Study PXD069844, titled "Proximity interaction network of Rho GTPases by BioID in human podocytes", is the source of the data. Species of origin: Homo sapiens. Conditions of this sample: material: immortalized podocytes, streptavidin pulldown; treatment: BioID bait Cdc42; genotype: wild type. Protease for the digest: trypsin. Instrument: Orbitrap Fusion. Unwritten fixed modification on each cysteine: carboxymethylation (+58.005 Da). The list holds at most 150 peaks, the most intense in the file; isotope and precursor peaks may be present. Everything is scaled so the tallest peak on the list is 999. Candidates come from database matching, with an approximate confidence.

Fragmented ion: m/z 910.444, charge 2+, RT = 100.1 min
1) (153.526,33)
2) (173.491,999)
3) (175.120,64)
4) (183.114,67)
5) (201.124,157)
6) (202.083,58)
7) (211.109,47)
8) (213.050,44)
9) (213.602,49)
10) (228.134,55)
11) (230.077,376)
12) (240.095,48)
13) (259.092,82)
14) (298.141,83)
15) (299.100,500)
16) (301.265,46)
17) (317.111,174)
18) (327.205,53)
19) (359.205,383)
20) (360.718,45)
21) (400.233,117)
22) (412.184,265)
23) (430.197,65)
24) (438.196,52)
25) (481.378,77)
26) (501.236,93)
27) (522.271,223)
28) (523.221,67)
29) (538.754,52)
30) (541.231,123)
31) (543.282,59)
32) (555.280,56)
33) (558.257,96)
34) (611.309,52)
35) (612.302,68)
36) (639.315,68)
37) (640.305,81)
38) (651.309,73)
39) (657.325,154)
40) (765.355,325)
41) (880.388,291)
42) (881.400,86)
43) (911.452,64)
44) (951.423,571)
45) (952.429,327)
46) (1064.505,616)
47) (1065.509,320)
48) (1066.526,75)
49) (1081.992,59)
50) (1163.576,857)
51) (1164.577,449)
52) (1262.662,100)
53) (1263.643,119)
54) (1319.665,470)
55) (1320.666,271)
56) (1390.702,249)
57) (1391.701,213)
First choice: NDSLAGVVIADNEYPSR
Confidence: 99%
Chemical formula: C77H122N22O29
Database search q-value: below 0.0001
Source protein: Synaptobrevin homolog YKT6 (YKT6, O15498)
Residues: 72-88
Neutral mass: 1818.873 Da
Stretches of unproven order: N1-D2, P15-S16
Peaks accounted for: 175.12 y1 | 183.11 int SL-H2O | 201.12 int SL | 202.08 a2 | 213.05 b2-NH3 | 228.13 int AGV | 230.08 b2 | 299.10 b3-H2O | 317.11 b3 | 327.21 int AGVV | 359.21 y3 | 412.18 b4-H2O | 430.20 b4 | 501.24 b5 | 522.27 y4 | 541.23 b6-NH3 | 558.26 b6 | 639.32 b7-H2O | 640.31 b7-NH3 | 651.31 y5 | 657.33 b7 | 765.36 y6 | 880.39 y7 | 951.42 y8 | 952.43 y8 isotope | 1064.51 y9 | 1065.51 y9 isotope | 1163.58 y10 | 1164.58 y10 isotope | 1319.67 y12 | 1320.67 y12 isotope | 1390.70 y13 | 1391.70 y13 isotope